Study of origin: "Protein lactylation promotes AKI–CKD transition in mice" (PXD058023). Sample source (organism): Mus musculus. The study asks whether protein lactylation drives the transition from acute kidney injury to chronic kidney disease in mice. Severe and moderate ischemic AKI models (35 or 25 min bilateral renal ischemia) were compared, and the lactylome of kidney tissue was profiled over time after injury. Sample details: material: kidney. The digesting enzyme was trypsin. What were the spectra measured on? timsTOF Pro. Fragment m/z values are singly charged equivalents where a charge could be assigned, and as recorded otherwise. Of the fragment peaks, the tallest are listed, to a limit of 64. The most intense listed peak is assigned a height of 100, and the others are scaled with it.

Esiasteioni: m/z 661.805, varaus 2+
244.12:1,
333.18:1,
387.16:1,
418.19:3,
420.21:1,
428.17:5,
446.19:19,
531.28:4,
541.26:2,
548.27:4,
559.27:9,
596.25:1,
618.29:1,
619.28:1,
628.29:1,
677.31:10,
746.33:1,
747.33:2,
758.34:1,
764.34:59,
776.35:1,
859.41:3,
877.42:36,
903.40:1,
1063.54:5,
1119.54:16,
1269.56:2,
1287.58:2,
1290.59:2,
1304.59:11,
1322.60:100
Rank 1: SDGK[+58.0055]ISEQSDAK (75%); alternatively something unlisted (25%)
Precursor neutral mass: 1321.595 Da
Peak identities:
  333.18 y3
  420.21 y4
  548.27 y5
  677.31 y6
  764.34 y7
  877.42 y8
  1063.54 y9
  618.29 y11^2
  446.19 b4
  559.27 b5
  903.40 b8
  746.33 y7-H2O
  859.41 y8-H2O
  428.17 b4-H2O
  541.26 b5-H2O
  628.29 b6-H2O
  418.19 a4
  531.28 a5
  1322.60 precursor